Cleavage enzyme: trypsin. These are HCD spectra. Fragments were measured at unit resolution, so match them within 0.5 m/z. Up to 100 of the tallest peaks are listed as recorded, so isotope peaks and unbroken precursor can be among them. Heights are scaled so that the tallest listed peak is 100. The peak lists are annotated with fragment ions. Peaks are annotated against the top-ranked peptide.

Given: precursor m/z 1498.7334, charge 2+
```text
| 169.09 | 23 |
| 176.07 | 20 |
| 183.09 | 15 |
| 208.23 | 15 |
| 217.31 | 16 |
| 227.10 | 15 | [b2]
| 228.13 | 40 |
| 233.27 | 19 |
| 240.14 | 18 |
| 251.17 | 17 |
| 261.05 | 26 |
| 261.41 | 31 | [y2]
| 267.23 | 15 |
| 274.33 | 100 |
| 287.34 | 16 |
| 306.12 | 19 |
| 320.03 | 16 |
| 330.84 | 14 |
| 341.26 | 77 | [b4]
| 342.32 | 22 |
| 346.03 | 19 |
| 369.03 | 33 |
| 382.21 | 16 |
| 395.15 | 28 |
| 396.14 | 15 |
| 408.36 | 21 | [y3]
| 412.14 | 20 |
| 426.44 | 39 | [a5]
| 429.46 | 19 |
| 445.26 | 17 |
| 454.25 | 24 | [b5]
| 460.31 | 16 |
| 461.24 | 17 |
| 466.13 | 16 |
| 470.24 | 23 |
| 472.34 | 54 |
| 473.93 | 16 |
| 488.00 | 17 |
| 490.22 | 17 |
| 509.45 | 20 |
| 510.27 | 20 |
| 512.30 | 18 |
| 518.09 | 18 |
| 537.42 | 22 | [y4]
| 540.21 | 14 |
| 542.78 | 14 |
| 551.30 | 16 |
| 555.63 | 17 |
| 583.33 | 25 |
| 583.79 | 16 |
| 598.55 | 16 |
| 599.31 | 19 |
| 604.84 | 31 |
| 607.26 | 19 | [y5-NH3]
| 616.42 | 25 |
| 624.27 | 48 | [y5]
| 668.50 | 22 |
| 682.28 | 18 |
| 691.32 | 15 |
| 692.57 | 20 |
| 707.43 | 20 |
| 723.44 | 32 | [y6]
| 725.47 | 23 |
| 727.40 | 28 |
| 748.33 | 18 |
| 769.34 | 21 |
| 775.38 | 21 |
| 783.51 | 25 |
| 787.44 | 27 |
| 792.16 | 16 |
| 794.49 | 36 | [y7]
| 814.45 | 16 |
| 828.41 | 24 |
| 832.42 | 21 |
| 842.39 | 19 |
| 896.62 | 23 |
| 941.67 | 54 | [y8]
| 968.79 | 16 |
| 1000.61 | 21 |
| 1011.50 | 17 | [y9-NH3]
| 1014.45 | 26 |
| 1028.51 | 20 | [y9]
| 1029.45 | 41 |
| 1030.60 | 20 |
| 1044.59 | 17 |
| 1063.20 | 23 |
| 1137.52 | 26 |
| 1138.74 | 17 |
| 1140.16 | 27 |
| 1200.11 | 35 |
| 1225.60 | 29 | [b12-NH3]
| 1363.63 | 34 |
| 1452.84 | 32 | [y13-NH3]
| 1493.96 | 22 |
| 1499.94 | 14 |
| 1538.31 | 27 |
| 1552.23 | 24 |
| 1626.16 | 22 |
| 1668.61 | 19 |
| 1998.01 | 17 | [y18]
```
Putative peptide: LLGGLMEADVNEEGVQEALSFAVSEFNK
P(correct): 90%
Mods: none | Theoretical neutral mass: 2995.4485 Da | Error: +1.3 ppm | Explained intensity: 22% | Backbone bonds with an ion: 12 of 27 | Measured neutral mass: 2995.452 Da | Stretches of unproven order: M6-V10, N11-L19, N27-K28